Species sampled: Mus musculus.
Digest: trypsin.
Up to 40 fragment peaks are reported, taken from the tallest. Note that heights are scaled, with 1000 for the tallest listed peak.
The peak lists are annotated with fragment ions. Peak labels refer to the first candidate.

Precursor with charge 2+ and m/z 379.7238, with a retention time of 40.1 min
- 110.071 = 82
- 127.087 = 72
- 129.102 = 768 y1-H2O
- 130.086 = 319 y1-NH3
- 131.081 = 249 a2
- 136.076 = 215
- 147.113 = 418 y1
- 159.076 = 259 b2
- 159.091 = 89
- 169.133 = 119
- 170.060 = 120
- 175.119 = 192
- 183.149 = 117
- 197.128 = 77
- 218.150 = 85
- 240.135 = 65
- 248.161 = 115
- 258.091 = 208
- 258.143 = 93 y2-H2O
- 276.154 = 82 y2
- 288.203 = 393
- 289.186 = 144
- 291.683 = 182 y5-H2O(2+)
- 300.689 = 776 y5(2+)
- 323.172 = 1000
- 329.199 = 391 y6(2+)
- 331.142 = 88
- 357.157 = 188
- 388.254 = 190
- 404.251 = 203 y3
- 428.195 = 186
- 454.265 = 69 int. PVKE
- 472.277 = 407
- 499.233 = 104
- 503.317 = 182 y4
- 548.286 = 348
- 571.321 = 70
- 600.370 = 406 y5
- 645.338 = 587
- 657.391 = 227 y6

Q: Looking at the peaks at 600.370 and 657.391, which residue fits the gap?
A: Delta = 57.021; match: glycine (G) (residue mass 57.021).

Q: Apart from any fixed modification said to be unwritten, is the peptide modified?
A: The answer is no.

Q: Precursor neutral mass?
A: The expression (m/z − 1.00728) × 2 evaluates to 757.433 Da.

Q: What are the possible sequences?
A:
- TGPVKEK, probability 0.99

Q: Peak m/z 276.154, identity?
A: The peak at m/z 276.154 comes from y2, that is, the last 2 residues (EK), charge 1+.

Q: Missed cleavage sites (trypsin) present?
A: Count: 1. Location: after K5.

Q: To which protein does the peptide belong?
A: Sarcoplasmic/endoplasmic reticulum calcium ATPase 1 (Atp2a1, Q8R429), residues 538 to 544.